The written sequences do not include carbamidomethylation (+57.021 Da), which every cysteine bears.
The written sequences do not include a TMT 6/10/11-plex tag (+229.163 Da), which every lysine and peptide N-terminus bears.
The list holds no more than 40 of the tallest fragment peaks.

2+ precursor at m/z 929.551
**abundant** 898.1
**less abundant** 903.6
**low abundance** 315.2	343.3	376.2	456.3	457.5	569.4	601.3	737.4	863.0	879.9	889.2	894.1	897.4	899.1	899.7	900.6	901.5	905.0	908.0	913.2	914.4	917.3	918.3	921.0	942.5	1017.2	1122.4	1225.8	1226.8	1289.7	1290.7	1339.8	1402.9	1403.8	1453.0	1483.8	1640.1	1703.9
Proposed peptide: LLIGGGM[Oxidation]AYTFLK, very likely, 90%
Mods: oxidation on M7; Elemental formula: C82[13C]8H146N16[15N]2O21S; Calculated monoisotopic mass: 1857.0840 Da; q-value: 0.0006; Protein's organism: Paratrimastix pyriformis; Precursor neutral mass: 1857.087 Da; Order taken from the database: G4-L12
Peak annotations:
mz,ion
569.4,b(3)
456.3,b(2)
376.2,y(1)
1289.7,y(10)
343.3,b(1)
315.2,a(1)
457.5,b(2) isotope

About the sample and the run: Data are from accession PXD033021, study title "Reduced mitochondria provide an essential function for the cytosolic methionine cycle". Source organism: Paratrimastix pyriformis. Peptides were generated by digestion with trypsin. Instrument: Orbitrap Fusion, CID. Fragment tolerance: 0.5 m/z.